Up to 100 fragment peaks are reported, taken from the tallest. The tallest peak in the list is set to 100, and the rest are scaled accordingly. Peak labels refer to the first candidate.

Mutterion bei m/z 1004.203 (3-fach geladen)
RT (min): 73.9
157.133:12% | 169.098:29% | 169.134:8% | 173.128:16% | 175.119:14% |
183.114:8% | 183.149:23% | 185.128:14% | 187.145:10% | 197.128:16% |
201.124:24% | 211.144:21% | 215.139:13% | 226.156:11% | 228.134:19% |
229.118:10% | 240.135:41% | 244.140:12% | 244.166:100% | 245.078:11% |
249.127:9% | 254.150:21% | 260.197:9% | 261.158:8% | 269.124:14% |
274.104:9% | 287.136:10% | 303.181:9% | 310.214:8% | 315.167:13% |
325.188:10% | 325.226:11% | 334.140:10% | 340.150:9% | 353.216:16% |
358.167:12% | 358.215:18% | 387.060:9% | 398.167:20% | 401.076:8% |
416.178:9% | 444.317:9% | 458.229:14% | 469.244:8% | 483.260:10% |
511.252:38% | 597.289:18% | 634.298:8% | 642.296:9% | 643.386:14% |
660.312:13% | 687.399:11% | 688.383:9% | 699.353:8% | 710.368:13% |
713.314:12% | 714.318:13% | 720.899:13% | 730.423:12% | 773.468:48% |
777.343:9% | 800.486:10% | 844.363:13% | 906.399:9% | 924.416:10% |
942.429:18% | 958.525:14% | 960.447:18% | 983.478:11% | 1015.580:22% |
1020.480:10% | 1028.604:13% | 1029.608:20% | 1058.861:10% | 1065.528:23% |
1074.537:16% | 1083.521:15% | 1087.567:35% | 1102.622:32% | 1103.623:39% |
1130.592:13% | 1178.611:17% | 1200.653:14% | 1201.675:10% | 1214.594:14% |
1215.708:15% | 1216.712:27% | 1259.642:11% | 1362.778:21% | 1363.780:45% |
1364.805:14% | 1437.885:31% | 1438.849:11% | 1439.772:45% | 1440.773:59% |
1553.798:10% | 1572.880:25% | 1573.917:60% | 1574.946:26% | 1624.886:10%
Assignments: 244.17 [y2 +PK] | 643.39 [y6] | 730.42 [y7 +S] | 958.53 [y9 +DL] | 1087.57 [y10 +E] | 1200.65 [y11 +I] | 1439.77 [y14 +PAA] | 416.18 [b4] | 660.31 [b6 +LM] | 960.45 [b9 +NSV] | 226.16 [y2-H2O] | 398.17 [b4-H2O] | 511.25 [b5-H2O] | 642.30 [b6-H2O] | 844.36 [b8-NH3] | 942.43 [b9-H2O] | 1214.59 [b12-NH3] | 1553.80 [b15-H2O] | 240.14 [internal PAA] | 269.12 [internal GTQ-H2O] | 287.14 [internal GTQ] | 315.17 [internal SLN] | 325.19 [internal NLP] | 597.29 [internal PAAIED] | 1440.77 [y14 iso1]
Call: EGTQLMNSVLASLNLPAAIEDLSGQTIPK (90%)
Modified residues: none; Molecular formula: C130H220N34O45S; Calculated mass: 3009.5693 Da; Matched intensity: 32%; Backbone bonds with an ion: 10 of 28; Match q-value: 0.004; Observed mass: 3009.587 Da

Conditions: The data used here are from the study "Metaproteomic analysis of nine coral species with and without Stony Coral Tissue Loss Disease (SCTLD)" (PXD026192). Sample conditions: organism: Pseudodiploria strigosa; material: coral nubbin (tissue with skeleton). Proteins were cut into peptides with trypsin. Acquisition was done on Orbitrap Fusion Lumos.